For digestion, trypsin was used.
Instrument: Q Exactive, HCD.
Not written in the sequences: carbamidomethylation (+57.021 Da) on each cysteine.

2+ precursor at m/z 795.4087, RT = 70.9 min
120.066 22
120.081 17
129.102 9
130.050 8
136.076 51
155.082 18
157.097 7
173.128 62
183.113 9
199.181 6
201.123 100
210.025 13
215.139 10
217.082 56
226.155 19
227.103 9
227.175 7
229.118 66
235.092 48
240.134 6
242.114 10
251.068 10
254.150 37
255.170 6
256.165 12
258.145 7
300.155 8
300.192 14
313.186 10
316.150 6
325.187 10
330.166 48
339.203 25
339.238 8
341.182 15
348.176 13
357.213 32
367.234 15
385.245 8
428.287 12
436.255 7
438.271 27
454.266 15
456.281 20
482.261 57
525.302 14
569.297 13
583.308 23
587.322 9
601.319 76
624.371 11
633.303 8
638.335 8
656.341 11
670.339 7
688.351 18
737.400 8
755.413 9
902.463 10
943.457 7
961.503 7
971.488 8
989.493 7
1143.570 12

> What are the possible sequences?
  TVVGVMSVESPGVLDT: 99%

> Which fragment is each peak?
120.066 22 y1
120.081 17 none
129.102 9 internal VG-CO
130.050 8 none
136.076 51 none
155.082 18 internal PG
157.097 7 internal VG
173.128 62 a2
183.113 9 b2-H2O
199.181 6 none
201.123 100 b2
210.025 13 none
215.139 10 none
217.082 56 y2-H2O
226.155 19 none
227.103 9 none
227.175 7 none
229.118 66 internal VE
235.092 48 y2
240.134 6 none
242.114 10 internal SPG
251.068 10 none
254.150 37 internal PGV
255.170 6 none
256.165 12 internal VVG
258.145 7 none
300.155 8 none
300.192 14 b3
313.186 10 none
316.150 6 internal SVE
325.187 10 none
330.166 48 y3-H2O
339.203 25 b4-H2O
339.238 8 none
341.182 15 internal SPGV
348.176 13 y3
357.213 32 b4
367.234 15 internal PGVL
385.245 8 none
428.287 12 a5
436.255 7 none
438.271 27 b5-H2O
454.266 15 none
456.281 20 b5
482.261 57 internal PGVLD
525.302 14 none
569.297 13 none
583.308 23 y6-H2O
587.322 9 b6
601.319 76 y6
624.371 11 none
633.303 8 none
638.335 8 none
656.341 11 b7-H2O
670.339 7 y7-H2O
688.351 18 y7
737.400 8 none
755.413 9 b8-H2O
902.463 10 b9
943.457 7 none
961.503 7 a10
971.488 8 b10-H2O
989.493 7 b10
1143.570 12 b12

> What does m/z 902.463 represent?
m/z 902.463 represents b9, namely the first 9 residues (TVVGVMSVE), charge 1+.

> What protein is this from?
Muconolactone isomerase domain-containing protein (PLOB_00020395, A0ABN8NJT7), residues 52 to 67.

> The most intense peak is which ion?
The signal at m/z 201.123 is annotated b2: the first 2 residues (TV), charge 1+.